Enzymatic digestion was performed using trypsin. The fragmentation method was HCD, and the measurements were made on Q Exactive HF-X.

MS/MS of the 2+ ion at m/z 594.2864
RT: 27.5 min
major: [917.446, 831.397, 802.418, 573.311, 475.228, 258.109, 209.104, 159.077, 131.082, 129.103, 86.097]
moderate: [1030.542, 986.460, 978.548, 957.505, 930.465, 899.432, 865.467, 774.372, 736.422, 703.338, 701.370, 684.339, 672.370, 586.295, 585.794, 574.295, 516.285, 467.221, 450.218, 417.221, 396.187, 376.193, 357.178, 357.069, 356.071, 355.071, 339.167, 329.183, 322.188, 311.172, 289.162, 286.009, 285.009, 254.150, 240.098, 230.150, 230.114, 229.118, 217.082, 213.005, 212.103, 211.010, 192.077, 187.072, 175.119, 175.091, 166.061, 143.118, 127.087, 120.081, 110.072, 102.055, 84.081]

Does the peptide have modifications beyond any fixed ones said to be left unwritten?
Nope.

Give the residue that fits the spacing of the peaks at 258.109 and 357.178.
The spacing comes out at 99.069. That corresponds to valine (V), residue mass 99.068.

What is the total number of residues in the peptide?
Residue count: 13.

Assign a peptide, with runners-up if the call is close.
{"EGAVGAEVGGGER": "99%"}

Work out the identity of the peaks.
{"175.119": "y1", "475.228": "y5", "574.295": "y6", "703.338": "y7", "774.372": "y8", "831.397": "y9", "930.465": "y10", "187.072": "b2", "258.109": "b3", "357.178": "b4", "240.098": "b3-H2O", "339.167": "b4-H2O", "396.187": "b5-H2O", "467.221": "b6-H2O", "102.055": "a1", "159.077": "a2", "230.114": "a3", "329.183": "a4"}
Looks chimeric with: GTLDTQGVQNR, 2+, precursor 594.80. Ions: y2 289.162, y3 417.221, y5 573.311, y6 701.370, y7 802.418, y8 917.446